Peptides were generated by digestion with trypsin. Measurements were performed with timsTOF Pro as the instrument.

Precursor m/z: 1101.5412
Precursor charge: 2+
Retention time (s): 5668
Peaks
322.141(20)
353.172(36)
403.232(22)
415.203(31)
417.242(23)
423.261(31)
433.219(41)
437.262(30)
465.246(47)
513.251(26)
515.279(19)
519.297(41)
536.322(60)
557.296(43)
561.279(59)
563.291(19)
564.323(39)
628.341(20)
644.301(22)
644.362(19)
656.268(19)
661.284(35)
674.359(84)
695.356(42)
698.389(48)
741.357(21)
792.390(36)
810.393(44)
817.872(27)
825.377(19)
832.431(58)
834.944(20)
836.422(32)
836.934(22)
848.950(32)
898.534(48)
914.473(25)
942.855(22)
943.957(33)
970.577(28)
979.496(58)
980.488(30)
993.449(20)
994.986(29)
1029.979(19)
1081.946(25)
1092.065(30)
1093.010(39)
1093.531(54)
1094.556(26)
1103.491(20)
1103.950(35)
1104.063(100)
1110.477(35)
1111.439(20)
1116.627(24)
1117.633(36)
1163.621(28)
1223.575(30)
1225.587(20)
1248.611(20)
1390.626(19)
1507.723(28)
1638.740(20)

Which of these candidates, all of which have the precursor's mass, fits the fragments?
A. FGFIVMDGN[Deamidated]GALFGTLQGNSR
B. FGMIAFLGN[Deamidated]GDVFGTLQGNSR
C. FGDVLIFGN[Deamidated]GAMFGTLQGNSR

Answer: A
How many b and y ions match? 14 for A, 6 for B and 6 for C.

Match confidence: strong
What each peak is:
- y4, 433.219
- y5, 561.279
- y6, 674.359
- y8, 832.431
- y9, 979.496
- y11, 1163.621
- y15, 1507.723
- y16, 1638.740
- b4, 465.246
- b5, 564.323
- b6, 695.356
- b7, 810.393
- b11, 1110.477
- b12, 1223.575
- y4-18, 415.203
- b7-18, 792.390
- a5, 536.322
- parent-17^2+, 1093.010